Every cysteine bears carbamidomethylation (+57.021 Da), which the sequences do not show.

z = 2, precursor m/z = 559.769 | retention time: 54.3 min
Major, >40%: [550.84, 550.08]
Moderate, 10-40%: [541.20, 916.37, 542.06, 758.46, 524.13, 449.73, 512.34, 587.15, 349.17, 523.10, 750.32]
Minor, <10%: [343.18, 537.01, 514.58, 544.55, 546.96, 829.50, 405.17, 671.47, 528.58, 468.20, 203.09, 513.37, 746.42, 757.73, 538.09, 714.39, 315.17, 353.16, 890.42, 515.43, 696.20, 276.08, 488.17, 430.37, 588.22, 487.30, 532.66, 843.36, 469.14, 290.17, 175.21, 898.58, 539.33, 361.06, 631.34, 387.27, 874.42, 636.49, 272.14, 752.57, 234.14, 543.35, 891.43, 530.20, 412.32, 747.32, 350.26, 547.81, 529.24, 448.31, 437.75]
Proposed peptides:
* SDSASFLEEK(+6) | 0.99
PTMs: a heavy SILAC label on K10 | Molecular formula: C41[13C]6H73N11O20 | Intensity explained: 36% | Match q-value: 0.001 | Protein match: Heterogeneous nuclear rnp K-like protein 2 (HEK2, P38199) | Residues: 358-367 | Taxon: Saccharomyces cerevisiae
Fragment matches: b(2) at 203.09, b(3)-H2O at 272.14, b(3) at 290.17, b(4)-H2O at 343.18, b(5) at 448.31, y(8)-H2O^2 at 449.73, parent-H2O^2 at 550.84, y(5) at 671.47, y(6) at 758.46, y(7) at 829.50, y(8)-H2O at 898.58, y(8) at 916.37

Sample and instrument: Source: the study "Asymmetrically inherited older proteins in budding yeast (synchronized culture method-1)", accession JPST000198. Source organism: Saccharomyces cerevisiae. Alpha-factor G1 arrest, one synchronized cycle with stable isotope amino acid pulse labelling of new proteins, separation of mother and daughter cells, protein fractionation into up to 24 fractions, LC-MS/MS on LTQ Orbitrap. Proteolysis: trypsin. Instrument used: LTQ Orbitrap. The fragment scans are low resolution (about ±0.5 m/z).